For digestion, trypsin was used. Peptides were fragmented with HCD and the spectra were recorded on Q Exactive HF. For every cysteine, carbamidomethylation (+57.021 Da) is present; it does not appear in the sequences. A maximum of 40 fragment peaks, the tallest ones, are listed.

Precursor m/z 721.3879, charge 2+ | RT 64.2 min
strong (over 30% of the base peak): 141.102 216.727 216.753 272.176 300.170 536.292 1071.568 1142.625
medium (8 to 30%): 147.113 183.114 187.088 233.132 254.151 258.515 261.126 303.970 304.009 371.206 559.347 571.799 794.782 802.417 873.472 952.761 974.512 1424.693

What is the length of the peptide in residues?
Residue count: 13.

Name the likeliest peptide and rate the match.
{"LWAPTAENPTTLK": 0.99}

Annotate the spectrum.
147.113 (y1) | 559.347 (y5) | 802.417 (y7) | 873.472 (y8) | 974.512 (y9) | 1071.568 (y10) | 536.292 (y10++) | 1142.625 (y11) | 571.799 (y11++) | 300.170 (b2) | 371.206 (b3) | 272.176 (a2)

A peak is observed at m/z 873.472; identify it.
Peak m/z 873.472 -> y8: the last 8 residues (AENPTTLK), charge 1+.

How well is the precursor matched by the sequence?
Calculation gives m/z 721.3879, hence an error of 0.0 ppm.

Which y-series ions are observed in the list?
y1, y5, y7, y8, y9, y10 and y11.